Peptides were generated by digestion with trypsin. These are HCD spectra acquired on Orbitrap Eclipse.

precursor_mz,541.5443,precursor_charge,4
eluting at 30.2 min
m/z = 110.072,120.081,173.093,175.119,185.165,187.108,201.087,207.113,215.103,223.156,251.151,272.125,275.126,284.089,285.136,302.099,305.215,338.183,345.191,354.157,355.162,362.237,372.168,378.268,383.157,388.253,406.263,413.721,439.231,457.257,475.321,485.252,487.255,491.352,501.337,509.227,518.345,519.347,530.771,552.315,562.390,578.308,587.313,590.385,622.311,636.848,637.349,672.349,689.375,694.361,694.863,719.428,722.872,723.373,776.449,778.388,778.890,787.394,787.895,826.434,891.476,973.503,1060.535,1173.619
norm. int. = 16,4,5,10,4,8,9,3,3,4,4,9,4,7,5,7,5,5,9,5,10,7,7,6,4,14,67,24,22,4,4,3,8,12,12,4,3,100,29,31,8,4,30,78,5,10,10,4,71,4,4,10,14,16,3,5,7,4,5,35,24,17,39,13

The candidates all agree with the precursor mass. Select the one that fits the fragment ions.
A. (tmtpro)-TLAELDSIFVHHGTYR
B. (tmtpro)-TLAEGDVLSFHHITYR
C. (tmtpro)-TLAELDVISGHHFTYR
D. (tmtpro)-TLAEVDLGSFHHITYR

B; (tmtpro)-TLAEGDVLSFHHITYR. Series b and y, matched ions: 9 for A, 24 for B, 9 for C and 18 for D.

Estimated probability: 99%
Annotation: y1 = 175.119, y2 = 338.183, y3 = 439.231, y4 = 552.315, y5 = 689.375, y5²⁺ = 345.191, y6 = 826.434, y6²⁺ = 413.721, y7 = 973.503, y7²⁺ = 487.255, y8 = 1060.535, y8²⁺ = 530.771, y9 = 1173.619, y9²⁺ = 587.313, y10²⁺ = 636.848, y11²⁺ = 694.361, y12²⁺ = 722.872, y13²⁺ = 787.394, b1 = 406.263, b2 = 519.347, b3 = 590.385, b4 = 719.428, b5 = 776.449, b6 = 891.476, y5-NH3 = 672.349, y9-H2O²⁺ = 578.308, y13-H2O²⁺ = 778.388, b2-H2O = 501.337, a1 = 378.268, a2 = 491.352, a3 = 562.390, internal AE-CO = 173.093, internal DV-CO = 187.108, internal AE = 201.087, internal DV = 215.103, internal HI-CO = 223.156, internal HI = 251.151, internal GDV = 272.125, internal HH = 275.126, internal EGD-H2O = 284.089, internal FH = 285.136, internal EGD = 302.099, internal SFH-H2O = 354.157, internal SFH = 372.168, internal LSFH = 485.252, internal SFHH = 509.227, imm(H) = 110.072, imm(F) = 120.081, cleaved tag = 305.215, y10²⁺+i = 637.349, y11²⁺+i = 694.863, y12²⁺+i = 723.373, y13-H2O²⁺+i = 778.890, y13²⁺+i = 787.895